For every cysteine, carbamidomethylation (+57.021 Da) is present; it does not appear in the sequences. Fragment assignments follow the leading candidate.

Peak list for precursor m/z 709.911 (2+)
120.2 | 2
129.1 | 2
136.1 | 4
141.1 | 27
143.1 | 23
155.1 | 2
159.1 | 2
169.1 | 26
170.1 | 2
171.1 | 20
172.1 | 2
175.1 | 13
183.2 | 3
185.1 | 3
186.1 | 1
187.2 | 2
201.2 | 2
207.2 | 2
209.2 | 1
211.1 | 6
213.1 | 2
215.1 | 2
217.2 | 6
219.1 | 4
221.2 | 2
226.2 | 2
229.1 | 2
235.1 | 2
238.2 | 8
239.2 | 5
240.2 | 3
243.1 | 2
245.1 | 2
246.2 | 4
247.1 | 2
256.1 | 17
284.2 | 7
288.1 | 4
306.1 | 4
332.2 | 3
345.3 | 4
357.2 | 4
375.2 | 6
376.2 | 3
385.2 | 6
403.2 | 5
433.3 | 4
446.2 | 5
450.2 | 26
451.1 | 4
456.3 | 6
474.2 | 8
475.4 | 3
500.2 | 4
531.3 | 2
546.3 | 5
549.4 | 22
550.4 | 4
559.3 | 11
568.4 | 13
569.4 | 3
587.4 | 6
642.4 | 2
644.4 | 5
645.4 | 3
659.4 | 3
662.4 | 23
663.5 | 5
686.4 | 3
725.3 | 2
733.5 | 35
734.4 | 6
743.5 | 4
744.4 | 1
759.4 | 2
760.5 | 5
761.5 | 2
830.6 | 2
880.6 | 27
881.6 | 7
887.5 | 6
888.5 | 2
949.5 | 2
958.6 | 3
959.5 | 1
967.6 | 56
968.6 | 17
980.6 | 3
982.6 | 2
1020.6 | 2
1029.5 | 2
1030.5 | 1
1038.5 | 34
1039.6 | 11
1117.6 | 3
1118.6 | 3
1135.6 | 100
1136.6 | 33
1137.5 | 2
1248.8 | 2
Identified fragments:
1135.6	y11
967.6	y9
733.5	y7
1038.5	y10
1136.6	y11 iso1
880.6	y8
450.2	y4
662.4	y6
143.1	a2
549.4	y5
171.1	b2
256.1	a3
968.6	y9 iso1
175.1	y1
568.4	y11 2+
559.3	y11-H2O 2+
1039.6	y10 iso1
284.2	b3
881.6	y8 iso1
375.2	y3-H2O
734.4	y7 iso1
663.5	y6 iso1
644.4	y6-H2O
550.4	y5 iso1
451.1	y4 iso1
433.3	y4-NH3
246.2	y2
1118.6	y11-NH3
686.4	b7
1117.6	y11-H2O
1248.8	y12
229.1	y2-NH3
531.3	y5-H2O
1020.6	y10-H2O
949.5	y9-H2O
Likeliest peptide: GLLPASFALVGFAR
Certainty: 99%
Could also be: none found
Modifications: none; Molecular formula: C68H107N17O16; Share of listed intensity explained: 69%; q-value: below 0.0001; Protein match: Glucose-6-phosphate 1-dehydrogenase (zwf, I7G198); Protein positions: 58-71; Measured neutral mass: 1417.807 Da; Order not shown by the fragments: G1-L2, G11-F12

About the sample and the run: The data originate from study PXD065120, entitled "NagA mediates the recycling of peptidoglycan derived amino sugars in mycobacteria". The sample comes from Mycolicibacterium smegmatis. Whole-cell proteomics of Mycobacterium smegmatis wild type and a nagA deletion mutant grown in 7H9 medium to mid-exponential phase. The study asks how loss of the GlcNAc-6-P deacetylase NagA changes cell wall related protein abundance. Experimental condition: material: whole cells; medium: Middlebrook 7H9; time: mid-exponential phase (OD600 0.8); genotype: wild type. Proteolysis was carried out with trypsin. Run on Orbitrap Fusion. Fragment m/z values are accurate only to about 0.5.